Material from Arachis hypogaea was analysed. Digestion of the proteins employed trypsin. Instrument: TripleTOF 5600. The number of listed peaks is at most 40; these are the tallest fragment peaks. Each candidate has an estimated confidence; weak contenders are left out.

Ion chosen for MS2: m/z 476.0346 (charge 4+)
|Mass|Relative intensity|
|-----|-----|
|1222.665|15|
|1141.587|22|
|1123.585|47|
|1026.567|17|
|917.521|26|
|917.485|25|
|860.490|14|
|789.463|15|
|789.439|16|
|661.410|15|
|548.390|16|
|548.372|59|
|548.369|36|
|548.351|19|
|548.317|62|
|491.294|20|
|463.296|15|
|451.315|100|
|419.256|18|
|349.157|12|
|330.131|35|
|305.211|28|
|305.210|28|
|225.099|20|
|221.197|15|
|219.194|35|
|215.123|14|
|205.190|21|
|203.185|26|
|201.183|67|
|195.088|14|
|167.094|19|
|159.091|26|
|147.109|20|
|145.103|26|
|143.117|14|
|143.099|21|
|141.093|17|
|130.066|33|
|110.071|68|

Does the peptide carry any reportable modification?
Yes. On the peptide: an iTRAQ 8-plex tag on the N-terminus and an iTRAQ 8-plex tag on K12.

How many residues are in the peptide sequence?
Length: 12 residues.

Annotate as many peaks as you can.
- y1, 451.315
- immonium H, 110.071
- b2, 548.317
- y2, 548.372
- b8-H2O, 1123.585
- tag ion, 305.211
- immonium W, 159.091
- b6, 917.521
- b8, 1141.587
- b1, 491.294
- int(HS), 225.099
- int(GH-CO), 167.094
- b4, 789.463
- a1, 463.296
- b9-H2O, 1222.665
- b3, 661.410
- b5, 860.490
- int(GH), 195.088

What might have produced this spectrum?
[iTRAQ8plex]-WGLQAGHSVLPK[iTRAQ8plex] (confidence 0.99)

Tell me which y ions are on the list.
y1 and y2.

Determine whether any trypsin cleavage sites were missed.
Missed sites: 0.

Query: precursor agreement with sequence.
The m/z calculates to 476.0359, so the error is -2.7 ppm.

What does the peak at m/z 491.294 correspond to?
The signal at m/z 491.294 is annotated b1: the first residue (W), charge 1+.